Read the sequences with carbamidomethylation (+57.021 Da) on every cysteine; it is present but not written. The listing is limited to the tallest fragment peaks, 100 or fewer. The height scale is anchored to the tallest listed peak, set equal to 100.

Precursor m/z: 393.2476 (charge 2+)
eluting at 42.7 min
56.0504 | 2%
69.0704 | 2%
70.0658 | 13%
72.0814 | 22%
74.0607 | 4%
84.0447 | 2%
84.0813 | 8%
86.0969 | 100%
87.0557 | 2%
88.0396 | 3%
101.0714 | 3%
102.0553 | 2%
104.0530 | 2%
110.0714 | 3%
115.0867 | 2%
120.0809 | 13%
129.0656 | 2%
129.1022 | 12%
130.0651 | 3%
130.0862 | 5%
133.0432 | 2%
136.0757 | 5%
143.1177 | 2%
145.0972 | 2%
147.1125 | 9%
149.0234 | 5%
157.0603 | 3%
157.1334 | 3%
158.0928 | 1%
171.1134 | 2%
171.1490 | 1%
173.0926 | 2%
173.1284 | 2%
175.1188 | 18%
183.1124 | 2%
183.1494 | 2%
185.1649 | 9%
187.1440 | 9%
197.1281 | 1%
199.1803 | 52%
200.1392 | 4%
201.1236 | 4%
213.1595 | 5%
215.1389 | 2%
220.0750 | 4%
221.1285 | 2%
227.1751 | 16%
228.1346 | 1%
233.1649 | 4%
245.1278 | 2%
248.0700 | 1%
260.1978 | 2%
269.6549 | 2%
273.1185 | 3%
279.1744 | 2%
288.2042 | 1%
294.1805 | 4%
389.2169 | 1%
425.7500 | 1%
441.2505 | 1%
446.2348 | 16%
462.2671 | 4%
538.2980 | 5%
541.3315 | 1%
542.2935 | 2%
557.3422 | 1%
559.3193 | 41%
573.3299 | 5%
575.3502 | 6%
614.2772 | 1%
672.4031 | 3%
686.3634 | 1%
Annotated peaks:
m/z 175.1188: y1 +R
m/z 389.2169: y3 +VD
m/z 446.2348: y4 +G
m/z 559.3193: y5 +L
m/z 672.4031: y6 +I
m/z 227.1751: b2 +II
m/z 158.0928: y1-NH3
m/z 273.1185: y2-NH3
m/z 542.2935: y5-NH3
m/z 199.1803: a2
m/z 143.1177: internal LG-CO
m/z 171.1134: internal LG
m/z 72.0814: imm. V
m/z 86.0969: imm. L/I
m/z 88.0396: imm. D
Hits:
1. IILGVDR	98%
PTMs: none; Calculated mass: 784.4807 Da; Precursor error: -0.1 ppm; Explained intensity: 58%; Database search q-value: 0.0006; From protein: Trehalose-6-phosphate synthase (100120006, A0A7M7IZH9); Position in protein: 294-300

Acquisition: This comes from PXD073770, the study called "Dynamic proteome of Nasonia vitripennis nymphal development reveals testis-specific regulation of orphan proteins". The sample analysed here came from Nasonia vitripennis. Protease: trypsin. Instrument: Q Exactive HF.